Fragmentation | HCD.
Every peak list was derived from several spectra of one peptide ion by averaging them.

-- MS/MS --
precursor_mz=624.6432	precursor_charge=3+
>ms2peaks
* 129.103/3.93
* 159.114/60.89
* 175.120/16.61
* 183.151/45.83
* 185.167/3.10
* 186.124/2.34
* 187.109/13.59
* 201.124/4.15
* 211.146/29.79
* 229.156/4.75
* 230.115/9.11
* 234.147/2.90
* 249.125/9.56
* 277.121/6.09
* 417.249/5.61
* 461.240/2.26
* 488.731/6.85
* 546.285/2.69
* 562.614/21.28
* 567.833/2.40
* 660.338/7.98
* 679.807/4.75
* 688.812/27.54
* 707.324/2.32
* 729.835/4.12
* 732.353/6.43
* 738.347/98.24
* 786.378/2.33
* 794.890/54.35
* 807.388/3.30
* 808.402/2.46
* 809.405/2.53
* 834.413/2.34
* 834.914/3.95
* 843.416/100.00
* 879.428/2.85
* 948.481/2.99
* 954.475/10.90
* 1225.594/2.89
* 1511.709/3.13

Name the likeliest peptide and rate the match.
SVPLVEGVDFFNELER with a sodium ion in place of a proton (+21.982 Da); the site is not settled, 99%

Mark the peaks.
y1+ (175.120), y3+ (417.249), y5+ (660.338), y7+ (954.475), y11++ (688.812), y12++ (738.347), y13++ (794.890), y14++ (843.416), y14+++ (562.614), b2+ (187.109), y11-H2O++ (679.807), y12-NH3++ (729.835), y13-NH3++ (786.378), y14-H2O++ (834.413), a2+ (159.114), int PL-CO (183.151), int PL (211.146), y14-H2O++ 13C (834.914)